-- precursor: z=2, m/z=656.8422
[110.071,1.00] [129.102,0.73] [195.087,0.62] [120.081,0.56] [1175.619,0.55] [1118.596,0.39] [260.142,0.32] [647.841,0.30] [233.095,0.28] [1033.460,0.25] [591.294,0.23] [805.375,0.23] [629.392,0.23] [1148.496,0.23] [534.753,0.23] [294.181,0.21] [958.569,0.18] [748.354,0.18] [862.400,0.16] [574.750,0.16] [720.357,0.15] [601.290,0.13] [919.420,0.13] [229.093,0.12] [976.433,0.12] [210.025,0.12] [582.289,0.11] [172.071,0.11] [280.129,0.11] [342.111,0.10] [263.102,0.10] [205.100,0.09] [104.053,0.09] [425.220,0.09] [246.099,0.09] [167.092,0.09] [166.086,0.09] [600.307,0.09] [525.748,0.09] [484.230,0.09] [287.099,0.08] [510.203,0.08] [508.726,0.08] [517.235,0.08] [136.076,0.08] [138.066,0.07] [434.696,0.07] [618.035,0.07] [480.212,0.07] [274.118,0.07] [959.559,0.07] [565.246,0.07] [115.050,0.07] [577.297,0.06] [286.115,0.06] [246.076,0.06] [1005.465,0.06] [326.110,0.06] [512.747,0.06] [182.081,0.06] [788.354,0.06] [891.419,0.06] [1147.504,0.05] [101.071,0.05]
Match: HGC(cam)GSVNRVTIL
Estimated confidence: high
Not ruled out: none found
Molecular formula: C54H93N19O17S
Calculated mass: 1311.6718 Da
Precursor mass error: -1.5 ppm
Intensity explained: 37%
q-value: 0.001
Measured neutral mass: 1311.670 Da
Peak labels:
mz,ion
110.071,imm(H)
167.092,a2
195.087,b2
434.696,b8(2+)
484.230,b9(2+)
525.748,b10-H2O(2+)
534.753,b10(2+)
582.289,b11-H2O(2+)
591.294,b11(2+)
647.841,prec-H2O(2+)
958.569,y9
1118.596,y10
1175.619,y11

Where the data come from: The sample derives from Homo sapiens. The sample: material: prefrontal cortex, sarkosyl-insoluble filament extract; clinical group: FTLD-TDP type C; extract: sarkosyl-insoluble, chymotrypsin digest; fraction: 4. Cleavage enzyme: chymotrypsin. Acquired on Q Exactive Plus with HCD.